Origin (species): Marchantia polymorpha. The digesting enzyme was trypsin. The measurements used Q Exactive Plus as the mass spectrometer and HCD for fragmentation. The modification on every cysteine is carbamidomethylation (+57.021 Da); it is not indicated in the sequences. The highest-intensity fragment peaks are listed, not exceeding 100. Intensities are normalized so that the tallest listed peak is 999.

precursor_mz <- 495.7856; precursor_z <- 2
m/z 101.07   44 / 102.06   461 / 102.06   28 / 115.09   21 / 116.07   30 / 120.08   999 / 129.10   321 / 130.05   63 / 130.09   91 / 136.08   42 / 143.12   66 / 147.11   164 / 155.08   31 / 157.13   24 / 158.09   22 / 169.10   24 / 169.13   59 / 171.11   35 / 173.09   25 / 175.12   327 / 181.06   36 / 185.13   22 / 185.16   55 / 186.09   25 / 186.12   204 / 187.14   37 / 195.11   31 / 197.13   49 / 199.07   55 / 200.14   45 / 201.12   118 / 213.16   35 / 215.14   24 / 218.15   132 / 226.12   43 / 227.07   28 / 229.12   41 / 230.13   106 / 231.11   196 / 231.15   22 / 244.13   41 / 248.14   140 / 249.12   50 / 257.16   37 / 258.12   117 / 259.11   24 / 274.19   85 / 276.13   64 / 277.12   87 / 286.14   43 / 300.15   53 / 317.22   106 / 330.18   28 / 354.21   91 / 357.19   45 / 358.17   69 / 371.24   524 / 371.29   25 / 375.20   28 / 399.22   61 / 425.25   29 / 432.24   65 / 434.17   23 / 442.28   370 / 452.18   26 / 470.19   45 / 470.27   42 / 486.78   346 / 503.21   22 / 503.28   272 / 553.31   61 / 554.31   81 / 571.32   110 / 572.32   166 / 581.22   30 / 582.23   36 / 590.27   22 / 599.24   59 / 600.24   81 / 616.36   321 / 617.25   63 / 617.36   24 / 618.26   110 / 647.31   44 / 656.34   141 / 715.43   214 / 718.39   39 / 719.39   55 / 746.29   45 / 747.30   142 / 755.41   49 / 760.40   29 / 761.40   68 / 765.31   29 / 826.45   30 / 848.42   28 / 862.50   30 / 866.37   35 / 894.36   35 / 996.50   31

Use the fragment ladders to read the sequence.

Precursor: m/z 495.7856; charge: 2+; neutral mass: 989.557 Da.

y series from the C-terminal end, starting value H2O + H+ (19.018):
y1 147.11: +128.09 = K
y2 218.15: +71.04 = A
y3 317.22: +99.07 = V
y4 432.24: +115.02 = D
y5 503.28: +71.04 = A
y6 616.36: +113.08 = L/I
y7 715.43: +99.07 = V
y8 862.50: +147.07 = F
How far from the last y ion to MH+? 128.06 = Q

Starting from a proton (1.007), the b series reads from the N-terminus:
b2 276.13: +275.12 = perhaps F + Q, or K + M(+15.99) (order unknown)
b3 375.20: +99.07 = V

We match the spectrum to QFVIADVAK, calculated mass 989.555 Da. The mass differences alone cannot distinguish L from I.

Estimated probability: 99%
Peak labels: 101.07 -> a1, 120.08 -> imm F, 129.10 -> y1-H2O, 130.09 -> y1-NH3, 147.11 -> y1, 200.14 -> y2-H2O, 201.12 -> y2-NH3, 218.15 -> y2, 248.14 -> a2, 258.12 -> b2-H2O, 259.11 -> b2-NH3, 276.13 -> b2, 286.14 -> internal ADV, 300.15 -> internal IAD, 317.22 -> y3, 358.17 -> b3-NH3, 375.20 -> b3, 399.22 -> internal VIAD, 432.24 -> y4, 470.27 -> b4-H2O, 486.78 -> precursor-H2O 2+, 503.28 -> y5, 616.36 -> y6, 656.34 -> b6-H2O, 715.43 -> y7, 755.41 -> b7-H2O, 826.45 -> b8-H2O, 862.50 -> y8